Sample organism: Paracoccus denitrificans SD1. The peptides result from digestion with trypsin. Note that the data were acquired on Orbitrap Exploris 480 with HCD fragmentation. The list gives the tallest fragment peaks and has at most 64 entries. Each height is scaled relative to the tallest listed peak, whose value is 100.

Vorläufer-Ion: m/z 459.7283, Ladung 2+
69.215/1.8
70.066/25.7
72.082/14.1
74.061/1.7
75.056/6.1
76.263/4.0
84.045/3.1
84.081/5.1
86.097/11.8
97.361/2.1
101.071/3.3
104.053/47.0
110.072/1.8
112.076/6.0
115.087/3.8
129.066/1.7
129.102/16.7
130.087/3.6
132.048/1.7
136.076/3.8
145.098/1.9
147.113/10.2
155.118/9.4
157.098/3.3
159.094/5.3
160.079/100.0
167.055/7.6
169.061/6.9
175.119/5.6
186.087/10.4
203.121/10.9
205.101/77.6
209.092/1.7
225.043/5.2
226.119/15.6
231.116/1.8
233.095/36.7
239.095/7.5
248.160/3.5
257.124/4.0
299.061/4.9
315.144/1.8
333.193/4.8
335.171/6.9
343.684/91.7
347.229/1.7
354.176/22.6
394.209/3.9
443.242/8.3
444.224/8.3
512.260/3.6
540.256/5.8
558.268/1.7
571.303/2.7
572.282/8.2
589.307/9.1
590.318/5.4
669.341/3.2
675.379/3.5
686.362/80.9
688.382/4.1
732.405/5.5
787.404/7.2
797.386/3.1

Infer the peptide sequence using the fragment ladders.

Precursor (2+) at m/z 459.7283: neutral mass 917.442 Da.

y ions: C-terminus first, starting mass water plus a proton (19.018):
y1 147.113: +128.095 = K
y2 333.193: +186.080 = W
y4 589.307: +256.114 = a mass that would fit Q + Q
y5 686.362: +97.055 = P
y6 787.404: +101.042 = T
What remains between the final y ion and the whole peptide (MH+)? 131.05 = M

Combined: MTP(256.114 Da)WK. These steps give only the mass of each gap.

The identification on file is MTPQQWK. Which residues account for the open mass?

256.114 Da is QQ, whose residues add up to 256.117.
Calculated mass 917.443 Da; observed 917.442 Da.

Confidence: 0.99
What each peak is: immonium P = 70.07; immonium T = 74.06; immonium Q-NH3 = 84.05; immonium K-NH3 = 84.08; immonium Q = 101.07; immonium M = 104.05; y1-H2O+ = 129.10; y1-NH3+ = 130.09; y1+ = 147.11; immonium W = 159.09; a2+ = 205.10; PQ internal = 226.12; b2+ = 233.10; QQ internal = 257.12; QW internal = 315.14; y2+ = 333.19; y5-NH3++ = 335.17; y5++ = 343.68; PQQ internal = 354.18; y6++ = 394.21; y3-H2O+ = 443.24; y3-NH3+ = 444.22; PQQW internal = 540.26; y4-NH3+ = 572.28; y4+ = 589.31; y5-NH3+ = 669.34; y5+ = 686.36; y6+ = 787.40